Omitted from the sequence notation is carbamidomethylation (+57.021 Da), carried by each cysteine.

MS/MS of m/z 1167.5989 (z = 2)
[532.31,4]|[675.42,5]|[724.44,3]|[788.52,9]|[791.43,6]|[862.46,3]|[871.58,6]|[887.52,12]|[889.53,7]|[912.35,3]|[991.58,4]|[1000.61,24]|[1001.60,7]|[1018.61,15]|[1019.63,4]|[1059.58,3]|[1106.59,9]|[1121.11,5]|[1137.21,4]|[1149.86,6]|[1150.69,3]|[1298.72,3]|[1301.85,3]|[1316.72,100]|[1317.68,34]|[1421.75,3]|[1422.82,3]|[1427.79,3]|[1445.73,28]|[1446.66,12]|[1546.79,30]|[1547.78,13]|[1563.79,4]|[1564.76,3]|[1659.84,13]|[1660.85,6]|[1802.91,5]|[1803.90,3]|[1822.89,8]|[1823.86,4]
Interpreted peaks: 532.31 = y5, 791.43 = y7, 862.46 = y8, 991.58 = y9, 1106.59 = y10, 1316.72 = y12, 1445.73 = y13, 1546.79 = y14, 1659.84 = y15, 1822.89 = y16, 675.42 = b6, 788.52 = b7, 889.53 = b8, 1018.61 = b9, 1802.91 = b16, 1298.72 = y12-H2O, 1427.79 = y13-H2O, 871.58 = b8-H2O, 1000.61 = b9-H2O, 1019.63 = b9+i, 1317.68 = y12+i, 1446.66 = y13+i, 1547.78 = y14+i, 1660.85 = y15+i, 1803.90 = b16+i, 1823.86 = y16+i
Peptide candidates:
  GIEVLYLTEPIDEACVTNLGK, probability 0.99
Mods: only the fixed ones
Calculated mass: 2333.1825 Da
Precursor mass error: +0.3 ppm
Explained intensity: 85%
Backbone bonds with an ion: 10 of 20
Source protein: Heat shock protein 90C (HSP90C, Q66T67)
Position in protein: 568-588
Precursor neutral mass: 2333.183 Da
Order not shown by the fragments: G1-L5, P10-I11, C15-V16, T17-K21

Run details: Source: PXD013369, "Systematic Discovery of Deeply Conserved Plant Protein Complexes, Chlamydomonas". Species of origin: Chlamydomonas reinhardtii. Conditions of this sample: run type: fraction series; material: whole cells; fraction: 50. The digesting enzyme was trypsin. The data were collected using CID fragmentation. Fragment masses are of low resolution, good to about 0.5 m/z.